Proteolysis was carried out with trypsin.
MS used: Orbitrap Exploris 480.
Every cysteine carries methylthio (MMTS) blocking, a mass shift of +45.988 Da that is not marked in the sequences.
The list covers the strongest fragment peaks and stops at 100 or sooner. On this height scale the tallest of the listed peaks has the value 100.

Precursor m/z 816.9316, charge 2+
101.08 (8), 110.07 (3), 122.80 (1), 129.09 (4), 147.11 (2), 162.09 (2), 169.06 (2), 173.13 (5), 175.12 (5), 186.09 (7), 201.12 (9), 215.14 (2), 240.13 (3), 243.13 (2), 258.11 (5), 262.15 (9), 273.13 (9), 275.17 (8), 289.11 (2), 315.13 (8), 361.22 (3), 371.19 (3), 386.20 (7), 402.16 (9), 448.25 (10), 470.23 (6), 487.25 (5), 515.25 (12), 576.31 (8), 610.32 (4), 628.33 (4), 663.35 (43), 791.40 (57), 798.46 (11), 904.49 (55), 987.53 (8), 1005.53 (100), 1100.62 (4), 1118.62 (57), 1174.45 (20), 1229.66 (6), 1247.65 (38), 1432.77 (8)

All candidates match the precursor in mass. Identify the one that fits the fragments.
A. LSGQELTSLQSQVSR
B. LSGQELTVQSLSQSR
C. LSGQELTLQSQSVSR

Selected: C, LSGQELTLQSQSVSR.

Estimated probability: 99%
Labelled peaks: 175.12 (y(1)) | 262.15 (y(2)) | 361.22 (y(3)) | 448.25 (y(4)) | 576.31 (y(5)) | 663.35 (y(6)) | 791.40 (y(7)) | 904.49 (y(8)) | 1005.53 (y(9)) | 1118.62 (y(10)) | 1247.65 (y(11)) | 201.12 (b(2)) | 386.20 (b(4)) | 515.25 (b(5)) | 628.33 (b(6)) | 987.53 (y(9)-H2O) | 1100.62 (y(10)-H2O) | 1229.66 (y(11)-H2O) | 240.13 (b(3)-H2O) | 610.32 (b(6)-H2O) | 173.13 (a(2)) | 487.25 (a(5)) | 186.09 (internal GQ) | 215.14 (internal LT) | 243.13 (internal EL) | 258.11 (internal QE) | 315.13 (internal GQE) | 371.19 (internal QEL) | 402.16 (internal SGQE)